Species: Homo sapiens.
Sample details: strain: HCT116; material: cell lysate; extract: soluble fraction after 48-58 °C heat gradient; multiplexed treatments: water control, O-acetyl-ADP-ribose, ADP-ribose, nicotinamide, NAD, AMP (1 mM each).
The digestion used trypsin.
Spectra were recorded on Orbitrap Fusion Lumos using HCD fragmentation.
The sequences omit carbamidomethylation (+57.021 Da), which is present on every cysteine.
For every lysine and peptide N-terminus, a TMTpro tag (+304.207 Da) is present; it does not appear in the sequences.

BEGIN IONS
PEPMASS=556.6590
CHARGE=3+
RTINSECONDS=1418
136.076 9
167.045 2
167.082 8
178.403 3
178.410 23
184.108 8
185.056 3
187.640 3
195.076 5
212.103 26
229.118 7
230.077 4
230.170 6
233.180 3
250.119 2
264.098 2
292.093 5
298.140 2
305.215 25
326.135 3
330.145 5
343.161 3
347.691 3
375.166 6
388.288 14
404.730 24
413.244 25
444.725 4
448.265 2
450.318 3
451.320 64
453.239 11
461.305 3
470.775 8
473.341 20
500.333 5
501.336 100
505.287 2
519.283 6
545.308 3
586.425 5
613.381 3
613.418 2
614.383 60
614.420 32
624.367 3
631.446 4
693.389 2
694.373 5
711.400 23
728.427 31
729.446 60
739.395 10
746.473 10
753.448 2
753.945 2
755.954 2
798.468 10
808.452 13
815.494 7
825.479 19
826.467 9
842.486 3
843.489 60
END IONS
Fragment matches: 451.32 (y1), 614.38 (y2), 728.43 (y3), 825.48 (y4), 413.24 (y4++), 501.34 (b2), 614.42 (b3), 729.45 (b4), 843.49 (b5), 711.40 (y3-NH3), 808.45 (y4-NH3), 404.73 (y4-NH3++), 826.47 (b5-NH3), 473.34 (a2), 586.43 (a3), 815.49 (a5), 184.11 (internal NP-CO), 212.10 (internal NP), 229.12 (internal ID), 230.08 (internal DN), 343.16 (internal IDN), 375.17 (internal PNY), 136.08 (immonium Y), 305.22 (whole tag)
Peptide: PVIDNPNYK, secure
Calculated mass: 1666.9540 Da | Precursor mass error: +0.7 ppm | Cleavages seen: 7 of 8 | Source protein: Calnexin (CANX, P27824) | Organism: Homo sapiens | Measured neutral mass: 1666.955 Da | Order not fixed by the main ion series: P1-V2